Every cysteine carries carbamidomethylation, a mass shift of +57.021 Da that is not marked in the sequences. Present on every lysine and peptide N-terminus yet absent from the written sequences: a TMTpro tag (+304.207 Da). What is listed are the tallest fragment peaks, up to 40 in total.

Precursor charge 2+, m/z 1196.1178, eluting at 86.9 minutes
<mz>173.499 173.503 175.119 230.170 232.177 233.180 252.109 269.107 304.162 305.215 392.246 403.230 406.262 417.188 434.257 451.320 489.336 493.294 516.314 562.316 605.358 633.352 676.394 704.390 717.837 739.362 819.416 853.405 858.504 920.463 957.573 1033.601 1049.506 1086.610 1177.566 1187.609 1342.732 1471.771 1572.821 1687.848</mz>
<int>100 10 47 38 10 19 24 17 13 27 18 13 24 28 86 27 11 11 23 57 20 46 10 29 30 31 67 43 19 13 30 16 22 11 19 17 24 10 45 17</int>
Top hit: EQAADTEGAQEVTQLLVER
ID confidence: 99%
Other candidates: none found
Mods: only the fixed ones | Molecular formula: C94[13C]7H168N26[15N]2O38 | Calculated monoisotopic mass: 2390.2250 Da | Bond coverage: 15 of 18 | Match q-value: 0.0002 | Taxon: Rattus norvegicus | Measured neutral mass: 2390.221 Da | Order not shown by the fragments: G8-A9, T13-L15
Assigned peaks:
* 175.12 = y(1)
* 304.16 = y(2)
* 403.23 = y(3)
* 516.31 = y(4)
* 858.50 = y(7)
* 957.57 = y(8)
* 1086.61 = y(9)
* 1342.73 = y(12)
* 1471.77 = y(13)
* 1572.82 = y(14)
* 1687.85 = y(15)
* 434.26 = b(1)
* 562.32 = b(2)
* 633.35 = b(3)
* 704.39 = b(4)
* 819.42 = b(5)
* 920.46 = b(6)
* 1049.51 = b(7)
* 1177.57 = b(9)
* 406.26 = a(1)
* 605.36 = a(3)
* 676.39 = a(4)
* 1187.61 = prec-NH3(2+)
* 305.22 = cleaved tag

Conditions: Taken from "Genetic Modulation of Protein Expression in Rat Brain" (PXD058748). The sample analysed here came from Rattus norvegicus. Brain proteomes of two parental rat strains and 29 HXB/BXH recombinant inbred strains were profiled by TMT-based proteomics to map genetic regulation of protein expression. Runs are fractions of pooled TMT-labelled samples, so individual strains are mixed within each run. The sample: material: whole brain. The sample was digested using trypsin. Mass spectrometer: Orbitrap Fusion. Fragmentation method: HCD.